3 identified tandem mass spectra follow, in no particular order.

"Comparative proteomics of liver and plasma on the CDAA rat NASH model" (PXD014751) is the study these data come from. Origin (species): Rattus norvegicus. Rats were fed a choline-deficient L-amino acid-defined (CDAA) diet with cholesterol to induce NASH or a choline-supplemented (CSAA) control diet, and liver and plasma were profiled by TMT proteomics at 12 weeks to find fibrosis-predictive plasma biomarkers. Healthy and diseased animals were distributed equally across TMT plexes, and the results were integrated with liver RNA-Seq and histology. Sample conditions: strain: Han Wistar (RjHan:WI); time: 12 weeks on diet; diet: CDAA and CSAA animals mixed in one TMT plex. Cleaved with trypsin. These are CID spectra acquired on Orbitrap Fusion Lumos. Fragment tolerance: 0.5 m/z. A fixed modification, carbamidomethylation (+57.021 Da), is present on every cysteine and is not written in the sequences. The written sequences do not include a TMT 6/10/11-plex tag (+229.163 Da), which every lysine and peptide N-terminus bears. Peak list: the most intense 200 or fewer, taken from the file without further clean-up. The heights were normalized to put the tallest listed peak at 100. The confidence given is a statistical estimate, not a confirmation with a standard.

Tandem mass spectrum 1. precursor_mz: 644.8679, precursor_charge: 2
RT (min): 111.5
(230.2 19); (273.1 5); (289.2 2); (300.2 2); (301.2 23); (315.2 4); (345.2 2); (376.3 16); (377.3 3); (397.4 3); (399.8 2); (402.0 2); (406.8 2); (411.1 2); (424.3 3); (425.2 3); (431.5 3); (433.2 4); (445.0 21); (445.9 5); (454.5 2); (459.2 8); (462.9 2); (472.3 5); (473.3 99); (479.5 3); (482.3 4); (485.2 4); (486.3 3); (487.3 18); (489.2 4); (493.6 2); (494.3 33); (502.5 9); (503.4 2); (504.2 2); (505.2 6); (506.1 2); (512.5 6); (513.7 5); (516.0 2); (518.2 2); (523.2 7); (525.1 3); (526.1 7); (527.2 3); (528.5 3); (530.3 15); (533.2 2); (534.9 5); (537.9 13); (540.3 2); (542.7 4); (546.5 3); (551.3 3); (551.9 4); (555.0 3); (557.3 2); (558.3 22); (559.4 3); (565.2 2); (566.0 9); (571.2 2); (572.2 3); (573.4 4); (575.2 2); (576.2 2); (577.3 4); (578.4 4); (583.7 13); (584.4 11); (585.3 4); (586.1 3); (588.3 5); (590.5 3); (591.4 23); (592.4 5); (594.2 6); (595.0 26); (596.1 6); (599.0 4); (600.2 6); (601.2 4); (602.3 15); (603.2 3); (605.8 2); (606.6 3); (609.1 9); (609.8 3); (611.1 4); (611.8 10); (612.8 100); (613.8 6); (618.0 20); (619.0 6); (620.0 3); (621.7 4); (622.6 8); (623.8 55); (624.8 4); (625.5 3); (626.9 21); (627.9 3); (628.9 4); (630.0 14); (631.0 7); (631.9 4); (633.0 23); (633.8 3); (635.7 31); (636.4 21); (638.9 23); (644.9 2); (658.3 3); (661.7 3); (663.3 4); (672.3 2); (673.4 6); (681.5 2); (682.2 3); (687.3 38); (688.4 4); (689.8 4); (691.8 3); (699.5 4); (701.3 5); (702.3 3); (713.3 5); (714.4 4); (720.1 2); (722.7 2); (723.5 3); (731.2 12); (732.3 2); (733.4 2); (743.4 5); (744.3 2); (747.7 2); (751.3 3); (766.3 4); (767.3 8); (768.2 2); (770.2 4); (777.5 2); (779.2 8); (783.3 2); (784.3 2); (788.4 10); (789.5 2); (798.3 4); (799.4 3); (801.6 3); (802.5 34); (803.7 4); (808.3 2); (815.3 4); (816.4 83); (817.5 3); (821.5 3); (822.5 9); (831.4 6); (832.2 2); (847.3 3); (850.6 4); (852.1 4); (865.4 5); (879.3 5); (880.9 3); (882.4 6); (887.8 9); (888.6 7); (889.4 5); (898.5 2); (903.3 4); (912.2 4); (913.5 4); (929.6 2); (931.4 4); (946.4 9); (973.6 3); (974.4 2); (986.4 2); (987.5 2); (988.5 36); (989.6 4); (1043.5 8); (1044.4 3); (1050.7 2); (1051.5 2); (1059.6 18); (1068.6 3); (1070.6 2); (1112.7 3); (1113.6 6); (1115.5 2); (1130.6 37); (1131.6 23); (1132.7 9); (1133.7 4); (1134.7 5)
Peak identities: 376.3 y(1) +K, 473.3 y(2) +P, 602.3 y(3) +E, 802.5 y(5) +AE, 988.5 y(6) +W, 301.2 b(1) +A, 487.3 b(2) +W, 558.3 b(3) +A, 687.3 b(4) +E, 816.4 b(5) +E, 913.5 b(6) +P, 584.4 y(3)-H2O, 713.3 y(4)-H2O, 540.3 b(3)-H2O, 530.3 a(3), 788.4 a(5), 635.7 prec-H2O^2+, 377.3 y(1) isotope, 559.4 b(3) isotope, 603.2 y(3) isotope, 688.4 b(4) isotope, 817.5 b(5) isotope, 989.6 y(6) isotope
Top hit: AWAEEPK
Match confidence: 0.99
Mods: only the fixed ones; Precursor mass error: -1.3 ppm; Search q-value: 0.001; Species: Rattus norvegicus

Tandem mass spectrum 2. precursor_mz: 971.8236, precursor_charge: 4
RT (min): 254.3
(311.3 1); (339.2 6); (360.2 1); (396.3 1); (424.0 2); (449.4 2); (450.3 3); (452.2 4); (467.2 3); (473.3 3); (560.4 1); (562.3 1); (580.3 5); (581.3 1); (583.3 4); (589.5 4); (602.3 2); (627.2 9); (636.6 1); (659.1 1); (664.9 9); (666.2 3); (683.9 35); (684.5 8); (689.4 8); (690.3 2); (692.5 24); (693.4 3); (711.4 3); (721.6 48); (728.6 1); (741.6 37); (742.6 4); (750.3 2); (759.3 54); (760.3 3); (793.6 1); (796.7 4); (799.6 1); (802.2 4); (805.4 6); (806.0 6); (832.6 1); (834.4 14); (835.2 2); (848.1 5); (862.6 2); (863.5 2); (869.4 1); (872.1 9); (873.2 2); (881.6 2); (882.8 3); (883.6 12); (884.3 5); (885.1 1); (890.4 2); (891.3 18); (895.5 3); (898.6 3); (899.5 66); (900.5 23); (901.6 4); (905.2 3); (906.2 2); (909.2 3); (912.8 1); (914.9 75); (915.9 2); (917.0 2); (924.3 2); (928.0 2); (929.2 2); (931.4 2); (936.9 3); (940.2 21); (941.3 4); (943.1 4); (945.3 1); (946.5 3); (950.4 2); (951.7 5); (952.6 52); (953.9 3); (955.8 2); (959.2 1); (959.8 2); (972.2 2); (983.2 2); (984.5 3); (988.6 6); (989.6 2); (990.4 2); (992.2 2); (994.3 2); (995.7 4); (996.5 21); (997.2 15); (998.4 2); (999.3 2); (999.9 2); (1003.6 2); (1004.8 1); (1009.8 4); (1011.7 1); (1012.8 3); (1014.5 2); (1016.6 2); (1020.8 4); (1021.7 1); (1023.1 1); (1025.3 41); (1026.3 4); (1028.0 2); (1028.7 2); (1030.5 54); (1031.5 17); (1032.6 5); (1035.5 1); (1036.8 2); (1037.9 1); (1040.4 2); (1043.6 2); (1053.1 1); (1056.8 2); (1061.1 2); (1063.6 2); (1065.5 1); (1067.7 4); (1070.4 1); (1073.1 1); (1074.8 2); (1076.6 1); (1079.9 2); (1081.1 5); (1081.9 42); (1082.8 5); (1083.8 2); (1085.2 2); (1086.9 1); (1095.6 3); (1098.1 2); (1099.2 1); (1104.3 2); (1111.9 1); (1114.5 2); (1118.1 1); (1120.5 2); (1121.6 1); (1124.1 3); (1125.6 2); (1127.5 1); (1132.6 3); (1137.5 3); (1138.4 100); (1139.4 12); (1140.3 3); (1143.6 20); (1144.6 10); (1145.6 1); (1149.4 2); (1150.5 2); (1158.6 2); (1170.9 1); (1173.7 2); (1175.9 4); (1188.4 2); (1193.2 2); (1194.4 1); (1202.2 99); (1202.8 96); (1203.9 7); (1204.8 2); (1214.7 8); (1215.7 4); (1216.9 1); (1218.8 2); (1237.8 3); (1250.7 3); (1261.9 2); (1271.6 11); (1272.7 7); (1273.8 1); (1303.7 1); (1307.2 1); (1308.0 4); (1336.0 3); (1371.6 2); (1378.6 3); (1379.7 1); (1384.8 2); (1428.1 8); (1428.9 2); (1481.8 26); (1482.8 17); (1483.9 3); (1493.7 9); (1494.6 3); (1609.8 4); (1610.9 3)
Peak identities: 473.3 y(4), 689.4 y(6) +SE, 899.5 y(8) +PI, 1030.5 y(9) +M, 1143.6 y(10) +I, 1214.7 y(11) +A, 1271.6 y(12) +G, 1481.8 y(14) +PL, 1609.8 y(15) +Q, 1202.8 y(23)^2+, 692.5 b(8)^2+, 883.6 b(12)^2+, 940.2 b(13)^2+ +I, 1025.3 b(15)^2+ +IG, 1081.9 b(16)^2+ +L, 1138.4 b(17)^2+ +I, 1202.2 b(18)^2+ +Q, 1336.0 b(21)^2+ +PLG, 1428.1 b(23)^2+ +AI, 1493.7 b(24)^2+ +M, 996.5 b(14)^2+ or y(26)^3+, 690.3 y(6) isotope, 900.5 y(8) isotope, 1031.5 y(9) isotope, 1144.6 y(10) isotope, 1215.7 y(11) isotope, 1272.7 y(12) isotope, 1482.8 y(14) isotope, 1610.9 y(15) isotope
Top hit: VFPPNLEKPTLAIIGLIQPLGAIMPISELQGR
Match confidence: 0.99
Mods: only the fixed ones; Precursor mass error: -3.2 ppm; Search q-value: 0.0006; Species: Rattus norvegicus

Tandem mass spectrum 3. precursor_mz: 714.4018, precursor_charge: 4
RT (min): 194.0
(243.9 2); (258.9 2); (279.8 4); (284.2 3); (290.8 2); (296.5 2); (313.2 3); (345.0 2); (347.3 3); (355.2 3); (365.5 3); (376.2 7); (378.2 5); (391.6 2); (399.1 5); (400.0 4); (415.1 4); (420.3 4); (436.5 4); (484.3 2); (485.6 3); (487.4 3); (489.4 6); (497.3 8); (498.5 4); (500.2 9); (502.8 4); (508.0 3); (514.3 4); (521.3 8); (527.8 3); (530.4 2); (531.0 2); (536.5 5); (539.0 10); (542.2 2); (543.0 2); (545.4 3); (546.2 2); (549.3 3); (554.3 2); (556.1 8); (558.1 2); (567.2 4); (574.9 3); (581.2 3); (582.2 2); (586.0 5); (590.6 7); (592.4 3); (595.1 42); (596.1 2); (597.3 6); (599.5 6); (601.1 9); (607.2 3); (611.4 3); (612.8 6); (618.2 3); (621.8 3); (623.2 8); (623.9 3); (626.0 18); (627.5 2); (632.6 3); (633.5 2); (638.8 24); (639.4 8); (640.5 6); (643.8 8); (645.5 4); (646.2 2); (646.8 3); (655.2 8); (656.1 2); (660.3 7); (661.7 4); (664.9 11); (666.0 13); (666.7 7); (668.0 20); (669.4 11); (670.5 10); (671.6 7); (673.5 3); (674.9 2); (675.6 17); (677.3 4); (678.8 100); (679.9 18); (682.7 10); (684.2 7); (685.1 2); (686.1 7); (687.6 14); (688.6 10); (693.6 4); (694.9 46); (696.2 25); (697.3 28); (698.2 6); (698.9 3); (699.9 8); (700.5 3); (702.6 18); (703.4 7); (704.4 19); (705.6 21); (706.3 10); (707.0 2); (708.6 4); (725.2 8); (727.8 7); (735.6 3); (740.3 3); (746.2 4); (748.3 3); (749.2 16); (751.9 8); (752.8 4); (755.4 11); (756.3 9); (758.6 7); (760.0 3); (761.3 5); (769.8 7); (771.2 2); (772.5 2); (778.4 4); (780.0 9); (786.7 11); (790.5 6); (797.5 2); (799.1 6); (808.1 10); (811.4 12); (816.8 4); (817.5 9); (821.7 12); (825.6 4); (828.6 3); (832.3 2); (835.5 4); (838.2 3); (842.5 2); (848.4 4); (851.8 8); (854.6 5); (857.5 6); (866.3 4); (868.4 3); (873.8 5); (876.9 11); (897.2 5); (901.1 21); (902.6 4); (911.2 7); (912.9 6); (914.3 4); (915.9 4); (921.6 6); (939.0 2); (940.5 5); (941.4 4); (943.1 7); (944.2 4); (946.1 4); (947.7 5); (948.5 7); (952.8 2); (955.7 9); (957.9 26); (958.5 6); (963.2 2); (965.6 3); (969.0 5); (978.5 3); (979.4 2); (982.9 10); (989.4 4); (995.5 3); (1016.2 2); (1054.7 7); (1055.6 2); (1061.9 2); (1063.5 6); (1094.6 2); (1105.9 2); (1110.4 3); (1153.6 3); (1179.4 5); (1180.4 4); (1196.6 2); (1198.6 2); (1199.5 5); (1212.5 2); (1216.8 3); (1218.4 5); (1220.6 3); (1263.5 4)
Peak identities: 497.3 y(4), 755.4 y(6) +EE, 1153.6 y(10), 595.1 y(14)^3+, 857.5 b(7), 808.1 b(12)^2+, 851.8 b(13)^2+ +S, 901.1 b(14)^2+ +V, 957.9 b(15)^2+ +I, 498.5 y(4) isotope
Top hit: AGDLGVDLTSKVSVISVEEPPQR
Match confidence: 0.99
Mods: only the fixed ones; Precursor mass error: -2.5 ppm; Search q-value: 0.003; Species: Rattus norvegicus